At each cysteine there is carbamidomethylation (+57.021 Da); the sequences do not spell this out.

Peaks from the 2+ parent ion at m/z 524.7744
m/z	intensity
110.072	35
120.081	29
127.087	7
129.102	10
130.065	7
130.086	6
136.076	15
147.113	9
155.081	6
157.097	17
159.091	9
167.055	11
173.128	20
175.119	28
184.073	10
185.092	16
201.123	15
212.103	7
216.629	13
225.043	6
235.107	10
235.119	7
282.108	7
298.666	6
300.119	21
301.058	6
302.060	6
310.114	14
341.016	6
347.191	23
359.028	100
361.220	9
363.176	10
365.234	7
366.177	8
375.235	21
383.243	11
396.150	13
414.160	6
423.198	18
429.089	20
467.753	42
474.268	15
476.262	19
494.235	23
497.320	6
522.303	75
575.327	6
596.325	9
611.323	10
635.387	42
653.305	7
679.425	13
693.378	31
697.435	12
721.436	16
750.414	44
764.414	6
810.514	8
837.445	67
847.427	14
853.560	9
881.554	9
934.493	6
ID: GGPSDIFSLR, 99%
PTMs: none
Elemental formula: C46H73N13O15
Theoretical neutral mass: 1047.5349 Da
Precursor error: -0.6 ppm
Matched intensity: 37%
Protein's organism: Phaffia rhodozyma
Neutral mass: 1047.534 Da
Residues whose order the peaks leave open: S8-L9
Fragment assignments: 175.119 is y1, 375.235 is y3, 522.303 is y4, 635.387 is y5, 750.414 is y6, 837.445 is y7, 934.493 is y8, 467.753 is y8 2+, 212.103 is b3, 414.160 is b5, 396.150 is b5-H2O, 282.108 is internal PSD-H2O, 300.119 is internal PSD, 120.081 is immonium F

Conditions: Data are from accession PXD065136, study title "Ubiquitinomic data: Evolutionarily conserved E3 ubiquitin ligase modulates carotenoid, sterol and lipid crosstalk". Taxon: Phaffia rhodozyma. Recorded for this sample: strain: CBS 6938; genotype: wild type; material: cells; time: 12 h culture; extract: K-ε-GG ubiquitin remnant peptide enrichment. Proteins were proteolysed with trypsin. The instrument in this experiment was Q Exactive HF-X; ions were fragmented by HCD.